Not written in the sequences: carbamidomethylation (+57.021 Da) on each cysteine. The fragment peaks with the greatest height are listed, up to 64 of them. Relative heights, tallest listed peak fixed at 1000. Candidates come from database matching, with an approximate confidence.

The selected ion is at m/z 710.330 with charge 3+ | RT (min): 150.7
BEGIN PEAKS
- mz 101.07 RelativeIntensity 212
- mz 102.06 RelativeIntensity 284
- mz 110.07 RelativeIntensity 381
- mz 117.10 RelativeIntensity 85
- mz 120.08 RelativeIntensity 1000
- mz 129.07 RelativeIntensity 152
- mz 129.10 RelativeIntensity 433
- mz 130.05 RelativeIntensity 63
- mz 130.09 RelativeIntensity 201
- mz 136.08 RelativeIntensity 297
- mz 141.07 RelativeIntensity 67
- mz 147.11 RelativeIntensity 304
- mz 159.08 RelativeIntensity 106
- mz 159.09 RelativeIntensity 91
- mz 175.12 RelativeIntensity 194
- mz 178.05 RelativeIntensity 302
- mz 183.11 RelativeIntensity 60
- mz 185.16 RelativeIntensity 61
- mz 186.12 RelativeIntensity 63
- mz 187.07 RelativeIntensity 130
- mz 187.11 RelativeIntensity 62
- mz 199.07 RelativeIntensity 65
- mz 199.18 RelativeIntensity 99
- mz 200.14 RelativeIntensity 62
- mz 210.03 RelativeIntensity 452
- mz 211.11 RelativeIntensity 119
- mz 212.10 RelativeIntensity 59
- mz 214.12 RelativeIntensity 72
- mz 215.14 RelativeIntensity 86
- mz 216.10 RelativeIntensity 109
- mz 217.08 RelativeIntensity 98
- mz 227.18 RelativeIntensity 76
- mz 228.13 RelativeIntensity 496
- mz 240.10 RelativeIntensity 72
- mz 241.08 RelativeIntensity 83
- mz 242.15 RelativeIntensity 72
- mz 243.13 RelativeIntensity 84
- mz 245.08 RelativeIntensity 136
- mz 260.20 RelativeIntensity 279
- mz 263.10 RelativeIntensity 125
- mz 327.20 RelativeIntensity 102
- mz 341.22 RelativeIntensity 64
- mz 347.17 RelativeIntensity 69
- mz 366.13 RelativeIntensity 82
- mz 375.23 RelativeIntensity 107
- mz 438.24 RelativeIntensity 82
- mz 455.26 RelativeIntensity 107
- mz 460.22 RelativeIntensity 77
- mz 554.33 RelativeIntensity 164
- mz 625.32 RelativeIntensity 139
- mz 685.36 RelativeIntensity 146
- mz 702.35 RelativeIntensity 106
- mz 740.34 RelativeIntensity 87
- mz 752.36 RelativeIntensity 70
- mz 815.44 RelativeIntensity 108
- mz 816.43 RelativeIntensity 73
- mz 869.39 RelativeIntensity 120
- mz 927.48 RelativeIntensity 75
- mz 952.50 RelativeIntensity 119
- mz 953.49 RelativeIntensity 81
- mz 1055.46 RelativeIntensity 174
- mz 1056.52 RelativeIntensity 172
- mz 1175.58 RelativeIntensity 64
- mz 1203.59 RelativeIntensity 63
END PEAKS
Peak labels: {"147.11": "y1", "260.20": "y2", "375.23": "y3", "625.32": "y5", "740.34": "y6", "869.39": "y7", "1055.46": "y9", "228.13": "b2", "341.22": "b3", "455.26": "b4", "554.33": "b5", "816.43": "b7", "129.10": "y1-H2O", "130.09": "y1-NH3", "211.11": "b2-NH3", "438.24": "b4-NH3", "200.14": "a2", "159.08": "GE-CO internal", "186.12": "NV-CO internal", "187.07": "GE internal", "214.12": "NV internal", "217.08": "DE-CO internal", "242.15": "QL internal", "245.08": "DE internal", "263.10": "FD internal", "327.20": "LNV internal", "366.13": "DSY internal", "101.07": "Q immonium", "102.06": "E immonium", "120.08": "F immonium", "136.08": "Y immonium"}
Match: VQLNVFDEQGEEDSYDLK as its M+1 isotope (good)
Formula: C92H138N22O36
Protein: Protein diaphanous homolog 1 (DIAPH1, O60610)
Measured neutral mass: 2127.968 Da (M+1 peak)

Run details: Taxonomy: Homo sapiens. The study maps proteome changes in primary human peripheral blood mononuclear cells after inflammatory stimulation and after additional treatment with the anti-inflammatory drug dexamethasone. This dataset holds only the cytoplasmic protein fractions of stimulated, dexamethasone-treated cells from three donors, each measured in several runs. Conditions of this sample: material: peripheral blood mononuclear cells; treatment: inflammatory stimulation plus dexamethasone; extract: cytoplasmic proteins. The digesting enzyme was trypsin. The peptide ions were fragmented by HCD.